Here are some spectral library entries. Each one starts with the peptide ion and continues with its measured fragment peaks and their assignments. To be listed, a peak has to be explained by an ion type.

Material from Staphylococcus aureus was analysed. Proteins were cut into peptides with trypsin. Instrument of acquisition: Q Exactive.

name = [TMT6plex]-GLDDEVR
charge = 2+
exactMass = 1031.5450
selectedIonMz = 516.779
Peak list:
(102.0552, 10) [imm. E]
(112.0869, 8) [imm. R-NH3]
(158.0923, 21) [y1-NH3]
(175.1188, 70) [y1]
(230.1700, 31) [intact tag]
(245.0765, 4) [int. DE]
(257.1605, 11) [y2-NH3]
(274.1870, 96) [y2]
(287.1912, 9) [b1]
(360.1031, 3) [int. DDE]
(372.2804, 5) [a2]
(385.2195, 4) [y3-H2O]
(400.2755, 9) [b2]
(403.2294, 39) [y3]
(630.3287, 100) [b4]
(633.2835, 5) [y5]
(731.3765, 30) [a5]
(746.3668, 3) [y6]
(759.3712, 78) [b5]
(830.4448, 7) [a6]
(858.4318, 5) [b6]
$$$$
Conf.: high, 95%

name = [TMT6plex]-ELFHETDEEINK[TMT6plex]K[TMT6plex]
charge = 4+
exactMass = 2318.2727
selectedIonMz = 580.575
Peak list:
(102.0552, 9) [imm. E]
(110.0715, 100) [imm. H]
(120.0809, 8) [imm. F]
(230.1700, 26) [intact tag]
(359.2125, 13) [b1]
(376.2754, 15) [y1]
(472.2966, 27) [b2]
(619.3644, 72) [b3]
(728.4287, 11) [a4]
(756.4234, 24) [b4]
(847.5756, 10) [y3]
(857.4712, 4) [a5]
(885.4665, 13) [b5]
(960.6595, 11) [y4]
(1089.7025, 10) [y5]
(1101.5405, 7) [b7]
(1200.7338, 4) [y6-H2O]
(1218.7451, 17) [y6]
(1333.7710, 17) [y7]
(1434.8184, 28) [y8]
(1545.8505, 7) [y9-H2O]
(1563.8612, 16) [y9]
(1700.9188, 5) [y10]
$$$$
Conf.: very high, 99%

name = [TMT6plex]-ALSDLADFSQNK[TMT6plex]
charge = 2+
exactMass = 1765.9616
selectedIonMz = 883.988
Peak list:
(101.0714, 7) [imm. Q]
(120.0811, 12) [imm. F]
(230.1702, 100) [intact tag]
(273.2125, 18) [a1]
(301.2073, 46) [b1]
(376.2758, 25) [y1]
(386.2964, 9) [a2]
(414.2916, 29) [b2]
(490.3188, 22) [y2]
(501.3235, 12) [b3]
(616.3503, 85) [b4]
(618.3775, 13) [y3]
(705.4093, 23) [y4]
(729.4345, 23) [b5]
(800.4724, 16) [b6]
(915.4984, 59) [b7]
(967.5046, 19) [y6]
(1038.5425, 20) [y7]
(1062.5677, 12) [b8]
(1149.5991, 7) [b9]
(1151.6267, 28) [y8]
(1266.6534, 9) [y9]
(1353.6864, 18) [y10]
(1391.7002, 6) [b11]
(1466.7692, 13) [y11]
$$$$
Conf.: very high, 99%

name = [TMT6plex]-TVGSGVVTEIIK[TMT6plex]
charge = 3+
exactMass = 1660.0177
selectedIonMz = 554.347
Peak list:
(102.0553, 15) [imm. E]
(173.1283, 4) [int. VT-CO]
(183.1128, 15) [int. VT-H2O]
(201.1229, 5) [int. VT]
(203.1025, 9) [int. TE-CO]
(213.0865, 4) [int. TE-H2O]
(230.1700, 25) [intact tag]
(231.0974, 18) [int. TE]
(331.2171, 8) [b1]
(376.2754, 78) [y1]
(430.2859, 7) [b2]
(487.3072, 4) [b3]
(489.3596, 93) [y2]
(574.3397, 10) [b4]
(602.4434, 39) [y3]
(631.3608, 87) [b5]
(702.4347, 23) [a6]
(713.4723, 4) [y4-H2O]
(730.4289, 100) [b6]
(731.4873, 14) [y4]
(829.4971, 24) [b7]
(832.5330, 17) [y5]
(912.5349, 17) [b8-H2O]
(930.5458, 7) [b8]
(1059.5863, 13) [b9]
$$$$
Conf.: very high, 99%

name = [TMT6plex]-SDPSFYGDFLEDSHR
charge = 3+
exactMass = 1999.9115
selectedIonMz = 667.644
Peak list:
(110.0714, 7) [imm. H]
(120.0809, 100) [imm. F]
(136.0755, 85) [imm. Y]
(158.0922, 3) [y1-NH3]
(175.1187, 20) [y1]
(221.0919, 3) [int. YG]
(225.0979, 3) [int. SH]
(230.1699, 7) [intact tag]
(235.1074, 4) [int. SF]
(312.1772, 4) [y2]
(317.2017, 4) [b1]
(320.1237, 3) [int. GDF]
(336.1183, 10) [int. YGD]
(382.1819, 3) [y3-NH3]
(399.2093, 30) [y3]
(432.2285, 54) [b2]
(514.2365, 15) [y4]
(529.2811, 5) [b3]
(588.3181, 11) [a4]
(598.3026, 29) [b4-H2O]
(616.3129, 42) [b4]
(625.2676, 6) [y5-H2O]
(643.2786, 29) [y5]
(735.3865, 29) [a5]
(745.3712, 7) [b5-H2O]
(756.3624, 23) [y6]
(763.3808, 45) [b5]
(903.4307, 17) [y7]
(926.4434, 3) [b6]
(1018.4578, 7) [y8]
(1075.4795, 22) [y9]
(1098.4927, 18) [b8]
(1238.5413, 7) [y10]
$$$$
Conf.: very high, 99%

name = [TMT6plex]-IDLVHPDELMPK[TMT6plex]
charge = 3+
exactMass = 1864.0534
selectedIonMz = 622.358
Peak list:
(110.0715, 56) [imm. H]
(185.0920, 4) [int. PD-CO]
(213.0868, 17) [int. PD]
(230.1700, 20) [intact tag]
(342.1294, 27) [int. PDE]
(343.2543, 4) [b1]
(358.1598, 4) [int. DEL]
(376.2754, 21) [y1]
(455.2135, 14) [int. PDEL]
(458.2806, 29) [b2]
(473.3280, 100) [y2]
(543.3702, 4) [a3]
(571.3648, 42) [b3]
(604.3686, 18) [y3]
(642.4389, 10) [a4]
(670.4329, 66) [b4]
(717.4534, 8) [y4]
(779.4965, 9) [a5]
(807.4921, 28) [b5]
(846.4950, 6) [y5]
(961.5209, 6) [y6]
(1019.5732, 14) [b7]
(1058.5750, 8) [y7]
(1120.6190, 9) [a8]
(1148.6141, 22) [b8]
(1261.6979, 8) [b9]
$$$$
Conf.: very high, 99%